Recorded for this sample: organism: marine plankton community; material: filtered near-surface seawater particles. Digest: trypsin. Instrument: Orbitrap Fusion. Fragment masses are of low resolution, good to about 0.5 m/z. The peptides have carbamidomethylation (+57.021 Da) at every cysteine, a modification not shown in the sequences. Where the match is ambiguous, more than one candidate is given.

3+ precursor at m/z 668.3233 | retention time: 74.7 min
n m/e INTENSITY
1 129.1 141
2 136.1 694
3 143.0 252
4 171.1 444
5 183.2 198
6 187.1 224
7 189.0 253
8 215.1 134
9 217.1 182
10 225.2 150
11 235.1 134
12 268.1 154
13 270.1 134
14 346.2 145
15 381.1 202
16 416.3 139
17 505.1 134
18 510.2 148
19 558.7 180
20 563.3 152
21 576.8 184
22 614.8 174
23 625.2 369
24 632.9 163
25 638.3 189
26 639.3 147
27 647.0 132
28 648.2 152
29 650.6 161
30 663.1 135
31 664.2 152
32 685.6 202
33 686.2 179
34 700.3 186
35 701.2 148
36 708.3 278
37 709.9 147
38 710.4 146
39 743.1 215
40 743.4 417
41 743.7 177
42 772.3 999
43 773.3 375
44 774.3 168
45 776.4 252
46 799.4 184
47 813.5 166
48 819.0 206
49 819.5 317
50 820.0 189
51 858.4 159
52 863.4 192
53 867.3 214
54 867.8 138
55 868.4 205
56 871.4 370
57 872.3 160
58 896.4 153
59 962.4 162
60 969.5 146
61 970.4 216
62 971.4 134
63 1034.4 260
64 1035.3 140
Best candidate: VAVPLGTMAEYVFDESM[Oxidation]K
ID confidence: confident
Not ruled out: none in contention
Elemental formula: C89H139N19O29S2
Monoisotopic mass: 2001.9428 Da
Mass error: +2.7 ppm
Matched intensity: 40%
Bonds covered: 10 of 17
Precursor neutral mass: 2001.948 Da
Stretches of unproven order: V1-A2, L5-T7, M8-E10, S16-K18
Assigned peaks: y1-H2O at 129.1, immonium Y at 136.1, a2 at 143.0, b2 at 171.1, b3 at 270.1, y3 at 381.1, y4 at 510.2, y5 at 625.2, b7 at 638.3, y6 at 772.3, y6 isotope at 773.3, y14²⁺ at 819.0, y15²⁺ at 867.3, y7 at 871.4, y7 isotope at 872.3, b10 at 969.5, y8 at 1034.4, y8 isotope at 1035.3